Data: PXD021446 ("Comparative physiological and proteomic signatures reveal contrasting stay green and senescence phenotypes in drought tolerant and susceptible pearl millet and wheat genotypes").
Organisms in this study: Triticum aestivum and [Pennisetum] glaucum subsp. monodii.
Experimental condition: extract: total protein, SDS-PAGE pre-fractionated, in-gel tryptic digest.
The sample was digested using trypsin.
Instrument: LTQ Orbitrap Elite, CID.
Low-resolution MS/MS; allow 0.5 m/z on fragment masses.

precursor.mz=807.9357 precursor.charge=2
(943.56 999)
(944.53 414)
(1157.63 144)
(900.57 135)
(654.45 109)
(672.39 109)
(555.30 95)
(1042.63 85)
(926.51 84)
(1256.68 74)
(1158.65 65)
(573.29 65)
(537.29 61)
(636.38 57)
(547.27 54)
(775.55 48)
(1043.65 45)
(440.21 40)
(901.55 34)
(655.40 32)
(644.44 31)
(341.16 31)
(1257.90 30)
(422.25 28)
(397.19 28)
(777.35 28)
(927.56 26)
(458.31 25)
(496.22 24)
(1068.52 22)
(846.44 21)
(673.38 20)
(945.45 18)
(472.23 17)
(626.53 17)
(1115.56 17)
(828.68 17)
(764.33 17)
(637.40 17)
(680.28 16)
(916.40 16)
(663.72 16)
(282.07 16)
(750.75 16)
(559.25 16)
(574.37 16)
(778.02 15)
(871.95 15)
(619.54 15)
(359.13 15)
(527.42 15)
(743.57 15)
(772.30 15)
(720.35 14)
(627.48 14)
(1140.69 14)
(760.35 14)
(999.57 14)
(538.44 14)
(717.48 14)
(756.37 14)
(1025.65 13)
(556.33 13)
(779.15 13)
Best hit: TGSIVDVPAGK(+43.01)AMLGR (40%)
Precursor neutral mass: 1613.857 Da
Matched peaks: 547.27 is y5, 775.55 is y7, 846.44 is y8, 943.56 is y9, 1042.63 is y10, 1157.63 is y11, 1256.68 is y12, 573.29 is b6, 672.39 is b7, 1068.52 is b11, 926.51 is y9-NH3, 341.16 is b4-H2O, 440.21 is b5-H2O, 555.30 is b6-H2O, 654.45 is b7-H2O, 644.44 is a7, 556.33 is b6-H2O iso1, 574.37 is b6 iso1, 655.40 is b7-H2O iso1, 673.38 is b7 iso1, 927.56 is y9-NH3 iso1, 944.53 is y9 iso1, 1043.65 is y10 iso1, 1158.65 is y11 iso1